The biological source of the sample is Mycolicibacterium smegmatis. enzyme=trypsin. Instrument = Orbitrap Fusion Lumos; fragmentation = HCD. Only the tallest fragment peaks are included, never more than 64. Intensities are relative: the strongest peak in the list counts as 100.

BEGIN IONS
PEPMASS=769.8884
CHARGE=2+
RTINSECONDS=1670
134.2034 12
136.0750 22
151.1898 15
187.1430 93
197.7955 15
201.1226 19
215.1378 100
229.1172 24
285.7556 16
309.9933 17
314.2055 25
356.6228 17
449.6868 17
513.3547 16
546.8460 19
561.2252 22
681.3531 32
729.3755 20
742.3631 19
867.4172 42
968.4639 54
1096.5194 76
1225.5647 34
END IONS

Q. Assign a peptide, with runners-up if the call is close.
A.
1. TLVEGATGEYQAATK (confidence 99%)

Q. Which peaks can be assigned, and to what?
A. 136.0750 imm Y | 187.1430 a2 | 201.1226 int(VE-CO) | 215.1378 b2 | 229.1172 int(VE) | 314.2055 b3 | 681.3531 y6 | 729.3755 b8 | 867.4172 y8 | 968.4639 y9 | 1096.5194 y11 | 1225.5647 y12